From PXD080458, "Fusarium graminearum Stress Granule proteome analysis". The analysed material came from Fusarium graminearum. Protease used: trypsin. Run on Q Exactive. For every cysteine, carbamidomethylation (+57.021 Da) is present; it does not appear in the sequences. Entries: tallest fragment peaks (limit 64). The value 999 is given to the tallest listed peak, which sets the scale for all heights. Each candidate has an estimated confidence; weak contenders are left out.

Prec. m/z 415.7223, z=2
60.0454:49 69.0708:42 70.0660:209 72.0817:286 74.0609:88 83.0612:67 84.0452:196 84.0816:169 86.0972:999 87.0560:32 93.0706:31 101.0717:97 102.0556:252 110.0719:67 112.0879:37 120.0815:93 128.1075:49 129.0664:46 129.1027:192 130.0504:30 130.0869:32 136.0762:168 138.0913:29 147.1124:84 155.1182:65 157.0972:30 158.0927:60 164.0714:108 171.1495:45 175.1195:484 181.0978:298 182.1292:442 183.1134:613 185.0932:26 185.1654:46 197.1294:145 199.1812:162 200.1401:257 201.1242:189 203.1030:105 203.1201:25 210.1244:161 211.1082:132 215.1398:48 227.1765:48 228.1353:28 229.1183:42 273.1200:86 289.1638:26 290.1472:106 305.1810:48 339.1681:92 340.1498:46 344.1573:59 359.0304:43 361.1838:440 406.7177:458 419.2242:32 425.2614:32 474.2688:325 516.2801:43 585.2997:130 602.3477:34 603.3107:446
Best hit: QVEIADR
Confidence in the match: 99%
Modifications: none | Elemental formula: C34H59N11O13 | Calculated mass: 829.4294 Da | Share of listed intensity explained: 58% | Bond coverage: 5 of 6 | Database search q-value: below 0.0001 | Protein: Methyltransferase type 11 domain-containing protein (FUG_LOCUS296855, A0A2H3H1R4) | Protein's organism: Gibberella zeae | Observed mass: 829.430 Da
Labelled peaks:
- immonium V, 72.0817
- immonium E-H2O, 84.0452
- immonium L/I, 86.0972
- a1, 101.0717
- immonium E, 102.0556
- immonium R-NH3, 112.0879
- y1-NH3, 158.0927
- y1, 175.1195
- a2, 200.1401
- int VE-CO, 201.1242
- b2-H2O, 210.1244
- b2-NH3, 211.1082
- b2, 228.1353
- int VE, 229.1183
- y2-NH3, 273.1200
- y2, 290.1472
- b3-H2O, 339.1681
- b3-NH3, 340.1498
- y3-NH3, 344.1573
- y3, 361.1838
- precursor-H2O 2+, 406.7177
- y4, 474.2688
- y5-H2O, 585.2997
- y5, 603.3107